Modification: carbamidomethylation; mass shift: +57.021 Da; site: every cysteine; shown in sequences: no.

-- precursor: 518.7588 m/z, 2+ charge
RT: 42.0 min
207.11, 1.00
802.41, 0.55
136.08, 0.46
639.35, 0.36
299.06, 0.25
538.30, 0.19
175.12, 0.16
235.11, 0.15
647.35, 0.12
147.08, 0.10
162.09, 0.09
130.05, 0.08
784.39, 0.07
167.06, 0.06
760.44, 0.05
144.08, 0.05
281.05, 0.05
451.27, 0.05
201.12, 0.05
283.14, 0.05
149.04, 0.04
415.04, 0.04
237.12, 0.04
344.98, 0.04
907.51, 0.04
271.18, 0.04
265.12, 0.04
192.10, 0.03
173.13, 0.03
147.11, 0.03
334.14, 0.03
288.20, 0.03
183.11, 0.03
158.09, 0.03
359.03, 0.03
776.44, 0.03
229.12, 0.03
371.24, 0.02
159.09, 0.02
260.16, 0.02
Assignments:
136.08 imm Y
158.09 y1-NH3
175.12 y1
207.11 a2
235.11 b2
237.12 internal YT-CO
265.12 internal YT
271.18 y2-NH3
288.20 y2
451.27 y3
538.30 y4
639.35 y5
784.39 y6-H2O
802.41 y6
Likeliest peptide: SFYTSYLR (prob. 99%)
PTMs: none
Calculated monoisotopic mass: 1035.5025 Da
Share of listed intensity explained: 69%
Cleavages seen: 6 of 7
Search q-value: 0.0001
Species: Mus musculus
Measured neutral mass: 1035.503 Da

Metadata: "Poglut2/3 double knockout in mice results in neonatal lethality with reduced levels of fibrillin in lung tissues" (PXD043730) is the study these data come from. The specimen is from Mus musculus. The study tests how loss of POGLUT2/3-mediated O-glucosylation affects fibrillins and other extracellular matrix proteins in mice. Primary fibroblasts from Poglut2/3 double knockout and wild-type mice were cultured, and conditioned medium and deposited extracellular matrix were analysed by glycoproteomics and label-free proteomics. Enzyme used for proteolysis: trypsin. MS2 spectra: HCD, acquired on Q Exactive.